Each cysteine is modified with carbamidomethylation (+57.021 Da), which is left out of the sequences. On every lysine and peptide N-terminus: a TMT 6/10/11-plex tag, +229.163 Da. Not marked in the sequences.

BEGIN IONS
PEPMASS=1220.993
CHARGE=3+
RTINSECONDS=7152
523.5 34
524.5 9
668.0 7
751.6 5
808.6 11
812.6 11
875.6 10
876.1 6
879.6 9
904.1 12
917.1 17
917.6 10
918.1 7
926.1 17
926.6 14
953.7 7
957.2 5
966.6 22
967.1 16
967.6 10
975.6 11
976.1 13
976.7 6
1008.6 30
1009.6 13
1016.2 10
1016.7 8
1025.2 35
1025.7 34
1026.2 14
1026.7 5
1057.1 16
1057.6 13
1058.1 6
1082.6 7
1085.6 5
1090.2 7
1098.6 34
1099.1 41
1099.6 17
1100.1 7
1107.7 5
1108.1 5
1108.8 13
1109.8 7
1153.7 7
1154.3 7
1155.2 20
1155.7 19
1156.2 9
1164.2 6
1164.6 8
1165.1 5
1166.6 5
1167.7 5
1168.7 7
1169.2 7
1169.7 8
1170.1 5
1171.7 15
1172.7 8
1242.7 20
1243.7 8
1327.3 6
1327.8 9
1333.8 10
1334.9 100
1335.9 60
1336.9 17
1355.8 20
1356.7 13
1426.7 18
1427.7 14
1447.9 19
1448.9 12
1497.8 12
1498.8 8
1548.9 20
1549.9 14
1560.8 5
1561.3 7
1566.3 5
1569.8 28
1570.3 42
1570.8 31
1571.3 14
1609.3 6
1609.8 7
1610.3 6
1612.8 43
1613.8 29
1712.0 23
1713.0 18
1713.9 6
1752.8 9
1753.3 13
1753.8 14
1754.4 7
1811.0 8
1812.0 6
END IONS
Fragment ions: 523.5 = y2 +FK | 751.6 = y4 +LD | 1108.8 = y5 +K | 1334.9 = y7 +PE | 668.0 = y7++ | 1447.9 = y8 +L | 1548.9 = y9 +T | 1712.0 = y10 +Y | 1811.0 = y11 +V | 1025.2 = y13++ +HT | 1082.6 = y14++ +D | 1327.3 = y19++ | 1609.3 = y25++ | 808.6 = b6 | 879.6 = b7 +A | 1008.6 = b8 +E | 1171.7 = b9 +Y | 1242.7 = b10 +A | 1355.8 = b11 +L | 1426.7 = b12 +A | 1497.8 = b13 +A | 1612.8 = b14 +D | 875.6 = b15++ +H | 926.1 = b16++ +T | 975.6 = b17++ +V | 1057.1 = b18++ +Y | 1107.7 = b19++ +T | 1164.2 = b20++ +L | 1570.3 = b25++ | 1016.2 = y13-H2O++ | 917.1 = b16-H2O++ | 966.6 = b17-H2O++ | 1098.6 = b19-H2O++ | 1155.2 = b20-H2O++ | 524.5 = y2 iso1 | 1009.6 = b8 iso1 | 1109.8 = y5 iso1 | 1172.7 = b9 iso1 | 1243.7 = b10 iso1 | 1335.9 = y7 iso1 | 1356.7 = b11 iso1 | 1427.7 = b12 iso1 | 1448.9 = y8 iso1 | 1498.8 = b13 iso1 | 1549.9 = y9 iso1 | 1613.8 = b14 iso1 | 1713.0 = y10 iso1 | 1812.0 = y11 iso1
Candidates:
1) TISGGYAEYALAADHTVYTLPEKLDFK (0.99)
Mods: only the fixed ones | Calculated mass: 3659.9696 Da | Protein: Zeta-crystallin (CRYZ, O97764) | Taxon: Bos taurus | Order not shown by the fragments: T1-I2, S3-Y6, P21-E22, L24-D25, F26-K27

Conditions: Species listed for the study: Homo sapiens and Bos taurus. Experimental condition: material: eye lens; extract: tryptic peptides, high-pH reversed-phase fraction; fraction: 4. Proteolysis: trypsin. Instrument: Orbitrap Fusion Lumos; fragmentation: CID. Fragment m/z values are accurate only to about 0.5.